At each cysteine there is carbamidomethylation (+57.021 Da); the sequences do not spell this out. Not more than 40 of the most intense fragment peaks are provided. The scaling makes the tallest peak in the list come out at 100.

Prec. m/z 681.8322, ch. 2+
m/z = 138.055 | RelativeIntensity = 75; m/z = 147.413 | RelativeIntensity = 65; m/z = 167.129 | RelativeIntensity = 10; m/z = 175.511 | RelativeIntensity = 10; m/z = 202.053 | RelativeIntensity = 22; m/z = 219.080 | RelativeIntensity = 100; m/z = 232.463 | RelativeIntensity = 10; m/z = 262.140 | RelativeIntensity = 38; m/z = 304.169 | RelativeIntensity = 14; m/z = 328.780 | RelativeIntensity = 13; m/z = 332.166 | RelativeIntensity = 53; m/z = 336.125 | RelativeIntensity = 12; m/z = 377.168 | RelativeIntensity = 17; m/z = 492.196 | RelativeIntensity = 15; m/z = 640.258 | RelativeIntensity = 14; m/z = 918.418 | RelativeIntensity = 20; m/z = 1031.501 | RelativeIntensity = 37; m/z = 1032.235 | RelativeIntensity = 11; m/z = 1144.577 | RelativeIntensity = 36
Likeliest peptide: AM(+15.99)ILNAQLDN(+0.98)DK - confident
Modifications: oxidation on M2 and deamidation on N10
Error: +0.1 ppm
Matched intensity: 58%
Bonds covered: 6 of 11
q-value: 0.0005
Observed mass: 1361.650 Da
Stretches of unproven order: A1-M2, N5-L8, D11-K12
Peak assignments:
m/z = 138.055 | RelativeIntensity = 75 | annotation = ?; m/z = 147.413 | RelativeIntensity = 65 | annotation = ?; m/z = 167.129 | RelativeIntensity = 10 | annotation = ?; m/z = 175.511 | RelativeIntensity = 10 | annotation = ?; m/z = 202.053 | RelativeIntensity = 22 | annotation = ?; m/z = 219.080 | RelativeIntensity = 100 | annotation = b2; m/z = 232.463 | RelativeIntensity = 10 | annotation = ?; m/z = 262.140 | RelativeIntensity = 38 | annotation = y2; m/z = 304.169 | RelativeIntensity = 14 | annotation = a3; m/z = 328.780 | RelativeIntensity = 13 | annotation = ?; m/z = 332.166 | RelativeIntensity = 53 | annotation = b3; m/z = 336.125 | RelativeIntensity = 12 | annotation = ?; m/z = 377.168 | RelativeIntensity = 17 | annotation = y3; m/z = 492.196 | RelativeIntensity = 15 | annotation = y4; m/z = 640.258 | RelativeIntensity = 14 | annotation = ?; m/z = 918.418 | RelativeIntensity = 20 | annotation = y8; m/z = 1031.501 | RelativeIntensity = 37 | annotation = y9; m/z = 1032.235 | RelativeIntensity = 11 | annotation = ?; m/z = 1144.577 | RelativeIntensity = 36 | annotation = y10

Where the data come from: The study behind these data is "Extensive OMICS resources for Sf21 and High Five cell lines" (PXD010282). Species in the dataset: Spodoptera frugiperda and Trichoplusia ni. Experimental condition: strain: High Five; material: cells; extract: tryptic peptides, high pH reversed-phase prefractionated; method: MaxQuant Andromeda peak list, HCD FTMS. Peptides were generated by digestion with trypsin. Peaks come from MaxQuant's processed lists, in which most multiply charged fragments are given as 1+.